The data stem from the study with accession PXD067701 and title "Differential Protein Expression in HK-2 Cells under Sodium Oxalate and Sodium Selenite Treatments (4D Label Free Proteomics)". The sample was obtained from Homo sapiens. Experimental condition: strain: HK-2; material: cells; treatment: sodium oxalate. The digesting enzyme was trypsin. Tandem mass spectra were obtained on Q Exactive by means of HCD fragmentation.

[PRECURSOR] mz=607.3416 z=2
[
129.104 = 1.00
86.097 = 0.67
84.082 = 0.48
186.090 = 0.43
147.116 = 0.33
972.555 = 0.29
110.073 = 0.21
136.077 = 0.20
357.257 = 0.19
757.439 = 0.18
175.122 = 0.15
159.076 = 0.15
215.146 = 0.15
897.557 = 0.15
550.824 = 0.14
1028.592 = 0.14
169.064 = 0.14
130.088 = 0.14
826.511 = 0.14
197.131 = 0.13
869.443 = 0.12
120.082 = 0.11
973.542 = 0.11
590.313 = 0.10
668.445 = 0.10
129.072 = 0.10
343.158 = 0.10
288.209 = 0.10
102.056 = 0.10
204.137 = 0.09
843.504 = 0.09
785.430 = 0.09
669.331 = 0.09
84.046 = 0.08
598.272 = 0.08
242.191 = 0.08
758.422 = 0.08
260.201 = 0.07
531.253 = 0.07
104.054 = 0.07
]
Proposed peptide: GQMAGTPITPLK - 0.99
Mods: none | Theoretical neutral mass: 1212.6536 Da | Explained intensity: 58% | Bond coverage: 7 of 11 | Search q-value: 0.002 | Precursor neutral mass: 1212.669 Da | Order not shown by the fragments: G1-Q2, G5-T6, P7-T9
Marked peaks: 147.116 [y1]; 260.201 [y2]; 357.257 [y3]; 668.445 [y6]; 826.511 [y8]; 897.557 [y9]; 1028.592 [y10]; 186.090 [b2]; 129.104 [y1-18]; 130.088 [y1-17]; 242.191 [y2-18]; 169.064 [b2-17]; 84.046 [immonium Q-17]; 84.082 [immonium K-17]; 86.097 [immonium L/I]; 104.054 [immonium M]